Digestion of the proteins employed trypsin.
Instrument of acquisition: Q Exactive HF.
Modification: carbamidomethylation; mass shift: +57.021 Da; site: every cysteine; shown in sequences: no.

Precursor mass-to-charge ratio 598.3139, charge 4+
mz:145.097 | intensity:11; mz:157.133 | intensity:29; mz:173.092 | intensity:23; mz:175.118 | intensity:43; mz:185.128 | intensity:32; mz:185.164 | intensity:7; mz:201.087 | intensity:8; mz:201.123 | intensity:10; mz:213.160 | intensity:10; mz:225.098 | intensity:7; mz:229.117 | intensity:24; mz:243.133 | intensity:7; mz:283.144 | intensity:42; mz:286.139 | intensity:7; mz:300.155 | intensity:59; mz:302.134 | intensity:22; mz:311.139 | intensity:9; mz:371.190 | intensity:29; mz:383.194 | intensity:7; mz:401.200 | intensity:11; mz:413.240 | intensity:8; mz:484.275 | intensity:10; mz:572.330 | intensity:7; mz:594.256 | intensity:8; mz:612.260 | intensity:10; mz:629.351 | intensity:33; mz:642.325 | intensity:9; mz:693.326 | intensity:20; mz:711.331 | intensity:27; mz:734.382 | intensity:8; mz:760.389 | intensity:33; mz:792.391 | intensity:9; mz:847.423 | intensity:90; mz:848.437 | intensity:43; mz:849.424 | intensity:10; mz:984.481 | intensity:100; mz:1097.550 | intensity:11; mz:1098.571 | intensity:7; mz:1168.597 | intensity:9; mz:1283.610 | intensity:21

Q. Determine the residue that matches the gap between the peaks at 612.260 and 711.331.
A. A gap of 99.071 fits valine (V), residue mass 99.068.

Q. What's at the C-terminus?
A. R (arginine).

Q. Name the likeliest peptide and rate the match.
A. FYTAEVVLALDAIHSMGFIHR (prob. 99%)

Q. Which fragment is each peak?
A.
y1 175.12
y4 572.33
y5 629.35
y6 760.39
y7 847.42
y7^3 283.14
y8 984.48
y9 1097.55
y10 1168.60
y11 1283.61
y11^2 642.33
y13^2 734.38
b2 311.14
b5 612.26
b6 711.33
b5-H2O 594.26
b6-H2O 693.33
b7-H2O 792.39
internal TA-CO 145.10
internal LA-CO 157.13
internal TA 173.09
internal LA 185.13
internal VL-CO 185.16
internal AE 201.09
internal EV-CO 201.12
internal VL 213.16
internal HS 225.10
internal EV 229.12
internal AEV 300.16
internal TAE 302.13
internal ALDA 371.19
internal TAEV 401.20
internal LALD 413.24